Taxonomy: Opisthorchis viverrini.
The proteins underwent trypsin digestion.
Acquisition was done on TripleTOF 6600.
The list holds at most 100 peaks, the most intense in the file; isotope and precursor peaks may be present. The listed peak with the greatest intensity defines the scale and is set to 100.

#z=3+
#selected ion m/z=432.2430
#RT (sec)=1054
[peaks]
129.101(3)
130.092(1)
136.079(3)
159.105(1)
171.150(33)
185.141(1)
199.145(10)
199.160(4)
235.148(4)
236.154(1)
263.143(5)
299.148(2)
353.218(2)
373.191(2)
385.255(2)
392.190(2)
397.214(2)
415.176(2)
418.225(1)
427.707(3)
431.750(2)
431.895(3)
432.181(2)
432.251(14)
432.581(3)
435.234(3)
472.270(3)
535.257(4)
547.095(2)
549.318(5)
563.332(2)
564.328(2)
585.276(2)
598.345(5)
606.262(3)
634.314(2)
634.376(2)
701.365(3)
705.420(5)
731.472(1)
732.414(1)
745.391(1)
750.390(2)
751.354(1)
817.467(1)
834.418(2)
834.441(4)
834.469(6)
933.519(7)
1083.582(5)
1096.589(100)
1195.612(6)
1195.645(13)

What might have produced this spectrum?
VVYVEAAKPYR, confident, 99%

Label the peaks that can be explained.
y9+ at 1096.59 | a2+ at 171.15 | y10+ at 1195.65 | b2+ at 199.15 | y8+ at 933.52 | y6+ at 705.42 | y7+ at 834.44 | y3+ at 435.23 | Imm-Y at 136.08 | y4+ at 563.33 | y5+ at 634.38

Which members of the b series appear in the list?
b2.

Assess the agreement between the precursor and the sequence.
Against the calculated m/z of 432.2433, the error is -0.7 ppm.